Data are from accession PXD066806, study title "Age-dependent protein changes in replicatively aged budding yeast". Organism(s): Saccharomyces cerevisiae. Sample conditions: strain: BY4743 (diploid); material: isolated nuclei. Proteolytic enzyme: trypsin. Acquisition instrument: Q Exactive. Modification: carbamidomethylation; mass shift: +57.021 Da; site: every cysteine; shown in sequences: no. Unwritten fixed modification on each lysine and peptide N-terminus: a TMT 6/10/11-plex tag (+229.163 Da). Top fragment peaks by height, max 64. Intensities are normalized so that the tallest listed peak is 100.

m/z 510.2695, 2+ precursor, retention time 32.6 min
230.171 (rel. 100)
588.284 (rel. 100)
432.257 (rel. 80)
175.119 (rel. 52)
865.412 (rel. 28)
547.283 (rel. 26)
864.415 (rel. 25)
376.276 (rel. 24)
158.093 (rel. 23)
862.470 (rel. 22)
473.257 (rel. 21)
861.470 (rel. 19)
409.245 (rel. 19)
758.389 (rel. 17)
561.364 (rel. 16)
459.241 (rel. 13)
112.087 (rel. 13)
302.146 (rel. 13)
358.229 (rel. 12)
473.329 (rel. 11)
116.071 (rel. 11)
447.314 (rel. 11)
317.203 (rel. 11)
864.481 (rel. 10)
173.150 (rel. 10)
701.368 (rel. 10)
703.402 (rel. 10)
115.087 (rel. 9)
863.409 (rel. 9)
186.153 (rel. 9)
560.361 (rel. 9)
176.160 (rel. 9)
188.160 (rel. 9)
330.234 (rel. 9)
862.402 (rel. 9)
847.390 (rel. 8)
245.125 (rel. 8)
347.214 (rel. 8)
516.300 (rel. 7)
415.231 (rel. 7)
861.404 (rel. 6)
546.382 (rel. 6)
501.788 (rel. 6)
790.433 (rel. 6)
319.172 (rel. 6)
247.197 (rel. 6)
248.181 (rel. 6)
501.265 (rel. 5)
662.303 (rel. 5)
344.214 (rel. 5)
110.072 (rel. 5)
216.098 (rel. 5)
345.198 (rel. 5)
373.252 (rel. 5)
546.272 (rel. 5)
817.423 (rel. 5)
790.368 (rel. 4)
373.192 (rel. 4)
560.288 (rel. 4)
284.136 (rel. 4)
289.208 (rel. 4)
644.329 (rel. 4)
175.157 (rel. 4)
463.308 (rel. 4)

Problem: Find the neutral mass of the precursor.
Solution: Using (m/z − 1.00728) × 2, the mass is 1018.524 Da.

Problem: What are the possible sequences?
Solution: {"QDDIGSR": 0.99}

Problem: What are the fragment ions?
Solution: whole tag (230.17), b3 (588.28), y4 (432.26), y1 (175.12), y5 (547.28), y1-NH3 (158.09), b2 (473.26), b5 (758.39), imm. R-NH3 (112.09), y3-NH3 (302.15), b1 (358.23), b4 (701.37), a1 (330.23), y2-NH3 (245.13), y4-NH3 (415.23), y3 (319.17), parent-H2O²⁺ (501.27), a3 (560.29)

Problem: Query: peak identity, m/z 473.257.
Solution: The signal at m/z 473.257 corresponds to b2, namely the first 2 residues (QD), charge 1+.